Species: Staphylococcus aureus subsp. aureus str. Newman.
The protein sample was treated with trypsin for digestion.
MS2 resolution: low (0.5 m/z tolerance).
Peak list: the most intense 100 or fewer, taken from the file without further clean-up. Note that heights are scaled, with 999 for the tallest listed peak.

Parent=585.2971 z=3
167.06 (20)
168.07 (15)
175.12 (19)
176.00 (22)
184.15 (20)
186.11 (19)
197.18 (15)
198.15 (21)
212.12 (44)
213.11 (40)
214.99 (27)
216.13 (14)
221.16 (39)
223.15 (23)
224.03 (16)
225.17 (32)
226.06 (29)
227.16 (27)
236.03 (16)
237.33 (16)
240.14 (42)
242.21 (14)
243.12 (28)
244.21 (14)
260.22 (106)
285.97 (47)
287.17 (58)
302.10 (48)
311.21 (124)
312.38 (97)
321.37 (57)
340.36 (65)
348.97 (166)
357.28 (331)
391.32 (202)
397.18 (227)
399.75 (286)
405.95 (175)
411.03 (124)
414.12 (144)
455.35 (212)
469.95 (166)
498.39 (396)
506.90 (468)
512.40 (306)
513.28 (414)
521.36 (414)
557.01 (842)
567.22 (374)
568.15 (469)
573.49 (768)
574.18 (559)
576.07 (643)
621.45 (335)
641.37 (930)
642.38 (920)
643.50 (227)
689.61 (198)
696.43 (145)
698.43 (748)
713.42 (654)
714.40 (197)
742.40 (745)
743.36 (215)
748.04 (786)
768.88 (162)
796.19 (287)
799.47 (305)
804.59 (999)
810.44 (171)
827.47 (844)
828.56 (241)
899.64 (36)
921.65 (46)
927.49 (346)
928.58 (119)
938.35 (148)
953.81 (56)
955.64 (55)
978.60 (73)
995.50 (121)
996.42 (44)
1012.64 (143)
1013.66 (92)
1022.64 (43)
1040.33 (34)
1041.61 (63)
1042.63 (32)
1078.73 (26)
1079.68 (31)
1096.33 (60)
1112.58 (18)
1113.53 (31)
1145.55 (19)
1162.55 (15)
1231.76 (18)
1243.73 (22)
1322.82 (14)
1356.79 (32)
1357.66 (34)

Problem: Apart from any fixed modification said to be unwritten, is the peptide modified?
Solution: No modification to report.

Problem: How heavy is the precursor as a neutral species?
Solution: 1752.869 Da [(m/z − 1.00728) × 3].

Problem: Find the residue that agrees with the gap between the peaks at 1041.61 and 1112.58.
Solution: Measured gap 70.97 versus residue mass 71.04: a match to alanine (A).

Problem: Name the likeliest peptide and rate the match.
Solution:
  RQIDGATGQNAMNHIK 99%

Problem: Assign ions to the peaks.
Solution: b15++ at 804.59, b6 at 641.37, y5 at 642.38, y7 at 827.47, b11++ at 557.01, b14++ at 748.04, b7 at 742.40, y6 at 713.42, y9++ at 506.90, b4 at 513.28, b10++ at 521.36, b9 at 927.49, y12++ at 621.45, y6++ at 357.28, b10-H2O++ at 512.40, b8 or y15++ at 799.47, y7 isotope at 828.56, y3 at 397.18, y5 isotope at 643.50, b7 isotope at 743.36, b9-H2O++ at 455.35, b8-H2O++ at 391.32, y6 isotope at 714.40, y7-NH3 at 810.44, y8-NH3++ at 469.95, y6-NH3 at 696.43, y9 at 1012.64, y9-NH3 at 995.50, b9 isotope at 928.58, y2 at 260.22, y9 isotope at 1013.66, b10 at 1041.61, b6++ at 321.37, y8 at 955.64, y9-NH3 isotope at 996.42, b13 at 1357.66, y13 at 1356.79, b10 isotope at 1042.63, y10 at 1113.53, y2-NH3 at 243.12, b12 at 1243.73, b11 at 1112.58